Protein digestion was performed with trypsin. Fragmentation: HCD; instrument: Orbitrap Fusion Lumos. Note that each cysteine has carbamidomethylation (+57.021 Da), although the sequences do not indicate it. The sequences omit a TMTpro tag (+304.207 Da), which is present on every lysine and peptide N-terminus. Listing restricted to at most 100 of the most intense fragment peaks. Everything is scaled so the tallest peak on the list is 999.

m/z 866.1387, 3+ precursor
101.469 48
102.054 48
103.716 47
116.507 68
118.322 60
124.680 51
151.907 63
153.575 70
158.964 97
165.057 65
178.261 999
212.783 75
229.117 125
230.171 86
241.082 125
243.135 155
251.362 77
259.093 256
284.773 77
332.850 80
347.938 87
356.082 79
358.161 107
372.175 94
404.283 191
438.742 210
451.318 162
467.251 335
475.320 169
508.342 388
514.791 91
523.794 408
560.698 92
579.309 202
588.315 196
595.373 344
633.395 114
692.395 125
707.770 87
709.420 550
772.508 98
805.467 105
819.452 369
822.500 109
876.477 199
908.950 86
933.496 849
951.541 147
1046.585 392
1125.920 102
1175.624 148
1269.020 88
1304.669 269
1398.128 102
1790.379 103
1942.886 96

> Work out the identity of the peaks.
102.054  imm E
229.117  int. VE
241.082  int. EE-H2O
243.135  int. LE
259.093  int. EE
358.161  int. VEE
372.175  int. LEE
404.283  b1
451.318  y1
475.320  b2
508.342  y2
595.373  y3
633.395  b4
692.395  y4-NH3
709.420  y4
805.467  y5-NH3
819.452  b6
822.500  y5
876.477  b7
933.496  b8
951.541  y6
1046.585  b9
1175.624  b10
1304.669  b11

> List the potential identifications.
VAGTGEGGLEELVEELNSGK
Match confidence: confident

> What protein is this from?
Drebrin-like protein (Dbnl, Q62418), residues 42 to 61.